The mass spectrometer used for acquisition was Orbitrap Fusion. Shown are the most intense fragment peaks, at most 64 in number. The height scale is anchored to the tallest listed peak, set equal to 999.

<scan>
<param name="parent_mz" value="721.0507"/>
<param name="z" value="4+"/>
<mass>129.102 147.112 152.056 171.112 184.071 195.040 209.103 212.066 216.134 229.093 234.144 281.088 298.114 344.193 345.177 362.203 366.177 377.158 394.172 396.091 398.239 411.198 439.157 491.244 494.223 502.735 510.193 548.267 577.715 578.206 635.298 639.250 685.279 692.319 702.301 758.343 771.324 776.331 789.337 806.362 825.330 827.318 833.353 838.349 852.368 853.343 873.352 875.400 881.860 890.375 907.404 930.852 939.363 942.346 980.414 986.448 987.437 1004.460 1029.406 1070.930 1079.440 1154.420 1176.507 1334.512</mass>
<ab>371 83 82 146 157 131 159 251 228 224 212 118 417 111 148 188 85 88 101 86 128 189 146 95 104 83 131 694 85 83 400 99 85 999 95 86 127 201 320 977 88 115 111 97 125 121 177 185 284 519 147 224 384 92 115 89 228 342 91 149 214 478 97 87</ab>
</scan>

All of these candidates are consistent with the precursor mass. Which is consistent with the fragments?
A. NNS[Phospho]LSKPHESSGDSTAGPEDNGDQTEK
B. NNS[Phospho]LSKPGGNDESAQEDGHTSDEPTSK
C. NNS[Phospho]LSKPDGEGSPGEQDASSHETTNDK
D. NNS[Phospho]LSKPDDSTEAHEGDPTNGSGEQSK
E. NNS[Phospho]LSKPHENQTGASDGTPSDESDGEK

The answer is D.

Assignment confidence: good, 90%
Also possible: NNSLSKPDDS[Phospho]TEAHEGDPTNGSGEQSK, speculative, 5%
Peak assignments under the best match: 129.102 is y1-H2O, 147.112 is y1, 209.103 is int(AH), 212.066 is b2-NH3, 216.134 is y2-H2O, 229.093 is b2, 234.144 is y2, 281.088 is int(S[Phospho]L), 298.114 is b3-H3PO4, 344.193 is y3-H2O, 345.177 is y3-NH3, 362.203 is y3, 396.091 is b3, 439.157 is int(HEGD), 491.244 is y4, 494.223 is y10-NH3 2+, 502.735 is y10 2+, 548.267 is y5, 635.298 is y6, 692.319 is y7, 789.337 is y8-NH3, 806.362 is y8, 853.343 is b15 2+, 890.375 is y9-NH3, 907.404 is y9, 930.852 is b17-NH3 2+, 939.363 is b17 2+, 986.448 is y10-H2O, 987.437 is y10-NH3, 1004.460 is y10, 1029.406 is b19-H2O 2+, 1070.930 is y21-NH3 2+, 1079.440 is y21 2+, 1176.507 is y12